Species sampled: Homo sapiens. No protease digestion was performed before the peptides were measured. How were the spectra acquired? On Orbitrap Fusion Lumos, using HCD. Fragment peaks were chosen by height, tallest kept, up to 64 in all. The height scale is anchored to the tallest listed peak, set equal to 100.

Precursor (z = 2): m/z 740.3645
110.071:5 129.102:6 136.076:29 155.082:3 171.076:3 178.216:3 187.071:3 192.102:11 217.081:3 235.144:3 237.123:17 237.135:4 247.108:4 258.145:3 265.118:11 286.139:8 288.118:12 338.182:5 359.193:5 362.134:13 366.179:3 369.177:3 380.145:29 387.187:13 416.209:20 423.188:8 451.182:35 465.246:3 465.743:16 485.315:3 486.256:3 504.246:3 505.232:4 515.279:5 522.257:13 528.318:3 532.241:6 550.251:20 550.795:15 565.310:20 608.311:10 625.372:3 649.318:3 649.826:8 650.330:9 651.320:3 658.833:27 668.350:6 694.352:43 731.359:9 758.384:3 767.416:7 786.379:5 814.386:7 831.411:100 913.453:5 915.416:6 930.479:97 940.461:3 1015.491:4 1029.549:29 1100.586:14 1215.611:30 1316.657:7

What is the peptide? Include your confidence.
YTDAVVHEVQRY [99%]

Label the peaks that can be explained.
110.071 -> H immonium | 136.076 -> Y immonium | 187.071 -> internal DA | 217.081 -> internal TD | 237.123 -> a2 | 237.135 -> internal VH | 247.108 -> b2-H2O | 265.118 -> b2 | 286.139 -> internal DAV | 288.118 -> internal TDA | 338.182 -> y2 | 362.134 -> b3-H2O | 366.179 -> internal VHE | 380.145 -> b3 | 387.187 -> internal TDAV | 416.209 -> y6++ | 423.188 -> a4 | 451.182 -> b4 | 465.246 -> internal VVHE | 465.743 -> y7++ | 515.279 -> y8++ | 522.257 -> a5 | 532.241 -> b5-H2O | 550.251 -> b5 | 550.795 -> y9++ | 565.310 -> y4 | 608.311 -> y10++ | 649.318 -> b6 | 649.826 -> b11++ | 650.330 -> b11++ M+1 | 658.833 -> y11++ | 694.352 -> y5 | 731.359 -> precursor-H2O++ | 758.384 -> a7 | 786.379 -> b7 | 814.386 -> y6-NH3 | 831.411 -> y6 | 913.453 -> y7-NH3 | 915.416 -> b8 | 930.479 -> y7 | 1029.549 -> y8 | 1100.586 -> y9 | 1215.611 -> y10 | 1316.657 -> y11

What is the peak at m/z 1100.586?
At m/z 1100.586 the ion is y9, which denotes the last 9 residues (AVVHEVQRY), charge 1+.